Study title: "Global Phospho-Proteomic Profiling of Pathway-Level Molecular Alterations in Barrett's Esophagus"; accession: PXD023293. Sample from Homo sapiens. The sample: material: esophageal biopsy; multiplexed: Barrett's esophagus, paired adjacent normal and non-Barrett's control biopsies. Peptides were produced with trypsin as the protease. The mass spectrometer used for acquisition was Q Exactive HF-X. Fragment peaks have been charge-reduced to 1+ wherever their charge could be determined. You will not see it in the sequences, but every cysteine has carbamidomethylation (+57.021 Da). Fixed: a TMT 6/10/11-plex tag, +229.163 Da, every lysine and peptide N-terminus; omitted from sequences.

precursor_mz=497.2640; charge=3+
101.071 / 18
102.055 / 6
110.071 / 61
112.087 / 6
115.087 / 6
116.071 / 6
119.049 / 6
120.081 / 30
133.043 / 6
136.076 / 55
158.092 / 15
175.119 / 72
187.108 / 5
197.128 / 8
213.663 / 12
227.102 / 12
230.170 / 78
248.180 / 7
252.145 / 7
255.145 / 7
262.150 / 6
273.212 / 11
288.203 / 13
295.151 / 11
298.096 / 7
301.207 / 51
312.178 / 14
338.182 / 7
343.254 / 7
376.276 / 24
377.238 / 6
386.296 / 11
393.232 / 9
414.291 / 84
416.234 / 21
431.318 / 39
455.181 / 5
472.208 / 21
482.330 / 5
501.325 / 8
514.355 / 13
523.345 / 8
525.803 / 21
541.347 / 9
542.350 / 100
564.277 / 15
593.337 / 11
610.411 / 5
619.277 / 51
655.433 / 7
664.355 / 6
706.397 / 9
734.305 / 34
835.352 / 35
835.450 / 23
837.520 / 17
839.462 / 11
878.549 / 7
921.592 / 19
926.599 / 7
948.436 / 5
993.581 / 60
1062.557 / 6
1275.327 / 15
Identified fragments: 542.35 b3; 414.29 b2; 230.17 intact tag; 175.12 y1; 110.07 immonium H; 301.21 b1; 619.28 y4; 835.35 y6; 734.31 y5; 120.08 immonium F; 472.21 y3; 101.07 immonium Q; 158.09 y1-NH3; 312.18 y2; 514.36 a3; 295.15 y2-NH3; 273.21 a1; 386.30 a2; 298.10 internal-CH; 655.43 b4; 112.09 immonium R-NH3; 133.04 immonium C(cam); 455.18 y3-NH3; 948.44 y7
Proposed peptide: ALQITDFCHR (0.99)
PTMs: only the fixed ones | Molecular formula: C62[13C]4H105N18[15N]O18S | Calculated monoisotopic mass: 1488.7710 Da | Matched intensity: 58% | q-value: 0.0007 | Source protein: Intermembrane lipid transfer protein VPS13D (VPS13D, Q5THJ4) | Residues: 3788-3797 | Protein's organism: Homo sapiens | Precursor neutral mass: 1488.770 Da